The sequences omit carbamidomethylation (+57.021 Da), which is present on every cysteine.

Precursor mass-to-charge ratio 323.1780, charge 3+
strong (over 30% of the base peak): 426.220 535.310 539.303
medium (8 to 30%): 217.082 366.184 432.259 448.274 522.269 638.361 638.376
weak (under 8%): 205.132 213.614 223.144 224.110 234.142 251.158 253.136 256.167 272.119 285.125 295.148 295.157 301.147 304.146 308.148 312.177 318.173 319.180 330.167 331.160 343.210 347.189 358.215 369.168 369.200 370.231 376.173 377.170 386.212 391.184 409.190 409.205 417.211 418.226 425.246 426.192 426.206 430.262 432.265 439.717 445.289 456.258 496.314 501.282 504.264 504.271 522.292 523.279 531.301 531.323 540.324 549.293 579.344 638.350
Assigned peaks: 312.177 -> y2+; 369.200 -> y3+; 426.220 -> y4+; 213.614 -> y4++; 539.303 -> y5+; 638.376 -> y6+; 330.167 -> b3+; 295.148 -> y2-NH3+; 409.190 -> y4-NH3+; 522.269 -> y5-NH3+; 638.350 -> b7-H2O+; 217.082 -> internal SE
Top hit: LSEVLGGHR
How sure: high, 90%
Next best: none found
Modified residues: none
Calculated monoisotopic mass: 966.5247 Da
Protein match: Crotonobetainyl-CoA reductase (NEF87_003131, A0ABY6HW85)
Taxon: Candidatus Lokiarchaeum

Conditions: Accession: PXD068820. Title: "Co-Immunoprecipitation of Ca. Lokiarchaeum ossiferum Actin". The sample under study is from Candidatus Lokiarchaeum ossiferum. Sample conditions: material: formaldehyde-crosslinked cell lysate; treatment: IgG beads (control); extract: immunoprecipitation, on-bead digest. Enzymatic digestion was performed using trypsin. The mass spectrometer used for acquisition was timsTOF HT.